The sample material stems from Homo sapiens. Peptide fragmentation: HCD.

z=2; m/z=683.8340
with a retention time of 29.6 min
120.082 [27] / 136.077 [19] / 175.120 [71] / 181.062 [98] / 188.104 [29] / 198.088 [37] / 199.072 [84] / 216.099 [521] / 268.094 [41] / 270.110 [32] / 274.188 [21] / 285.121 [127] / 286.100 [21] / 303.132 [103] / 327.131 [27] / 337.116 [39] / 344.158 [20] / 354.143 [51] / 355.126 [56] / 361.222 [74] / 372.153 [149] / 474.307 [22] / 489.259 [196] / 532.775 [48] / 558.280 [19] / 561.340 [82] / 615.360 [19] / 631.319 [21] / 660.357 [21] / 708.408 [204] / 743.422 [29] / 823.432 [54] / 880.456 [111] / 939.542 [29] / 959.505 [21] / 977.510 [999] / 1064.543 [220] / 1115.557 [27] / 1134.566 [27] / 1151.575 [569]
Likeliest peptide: SQSSPGDFSISVR
Confidence in the match: very high, 99%
Next best: -
Theoretical neutral mass: 1365.6525 Da
Mass error: +0.7 ppm
Matched intensity: 88%
Bonds covered: 11 of 12
Protein: GRB2-related adapter protein 2 (GRAP2, O75791)
Protein's organism: Homo sapiens
Neutral mass: 1365.653 Da
Residues whose order the peaks leave open: S1-Q2
Fragment annotation:
120.082 [27] F immonium / 136.077 [19] none / 175.120 [71] y1 / 181.062 [98] none / 188.104 [29] a2 / 198.088 [37] b2-H2O / 199.072 [84] b2-NH3 / 216.099 [521] b2 / 268.094 [41] none / 270.110 [32] int PGD / 274.188 [21] y2 / 285.121 [127] b3-H2O / 286.100 [21] none / 303.132 [103] b3 / 327.131 [27] none / 337.116 [39] none / 344.158 [20] none / 354.143 [51] none / 355.126 [56] none / 361.222 [74] y3 / 372.153 [149] b4-H2O / 474.307 [22] y4 / 489.259 [196] y9^2 / 532.775 [48] y10^2 / 558.280 [19] none / 561.340 [82] y5 / 615.360 [19] none / 631.319 [21] y12-H2O^2 / 660.357 [21] none / 708.408 [204] y6 / 743.422 [29] none / 823.432 [54] y7 / 880.456 [111] y8 / 939.542 [29] none / 959.505 [21] y9-H2O / 977.510 [999] y9 / 1064.543 [220] y10 / 1115.557 [27] none / 1134.566 [27] none / 1151.575 [569] y11